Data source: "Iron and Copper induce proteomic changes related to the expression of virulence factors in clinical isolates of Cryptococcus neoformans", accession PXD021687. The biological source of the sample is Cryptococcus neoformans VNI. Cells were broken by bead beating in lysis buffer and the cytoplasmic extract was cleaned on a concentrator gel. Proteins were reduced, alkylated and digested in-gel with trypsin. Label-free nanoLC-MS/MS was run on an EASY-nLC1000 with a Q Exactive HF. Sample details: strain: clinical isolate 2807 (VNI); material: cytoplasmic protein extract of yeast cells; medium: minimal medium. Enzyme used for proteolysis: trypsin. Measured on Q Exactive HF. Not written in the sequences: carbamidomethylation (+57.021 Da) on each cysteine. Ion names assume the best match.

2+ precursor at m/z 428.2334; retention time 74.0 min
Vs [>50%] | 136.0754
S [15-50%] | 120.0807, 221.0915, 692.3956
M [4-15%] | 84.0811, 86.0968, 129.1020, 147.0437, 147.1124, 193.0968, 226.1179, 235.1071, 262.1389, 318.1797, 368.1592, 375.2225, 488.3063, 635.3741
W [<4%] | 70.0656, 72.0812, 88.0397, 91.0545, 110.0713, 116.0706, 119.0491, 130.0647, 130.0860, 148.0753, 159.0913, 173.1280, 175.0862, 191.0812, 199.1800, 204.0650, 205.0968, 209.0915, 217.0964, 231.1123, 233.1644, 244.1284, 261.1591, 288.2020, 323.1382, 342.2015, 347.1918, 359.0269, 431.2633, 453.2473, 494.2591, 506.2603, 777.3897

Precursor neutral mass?
Multiplying (m/z − 1.00728) by 2 gives a neutral mass of 854.452 Da.

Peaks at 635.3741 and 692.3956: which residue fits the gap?
That is a gap of 57.0215, so it matches glycine (G) (residue mass 57.0215).

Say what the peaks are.
147.1124  y1 +K
262.1389  y2 +D
375.2225  y3 +L
488.3063  y4 +L
635.3741  y5 +F
692.3956  y6 +G
221.0915  b2 +YG
368.1592  b3 +F
129.1020  y1-H2O
130.0860  y1-NH3
244.1284  y2-H2O
193.0968  a2
205.0968  internal GF
233.1644  internal FL-CO
261.1591  internal FL
318.1797  internal GFL
342.2015  internal LLD
431.2633  internal GFLL
84.0811  immonium K-NH3
86.0968  immonium L/I
88.0397  immonium D
120.0807  immonium F
136.0754  immonium Y

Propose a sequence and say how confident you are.
YGFLLDK, secure, 99%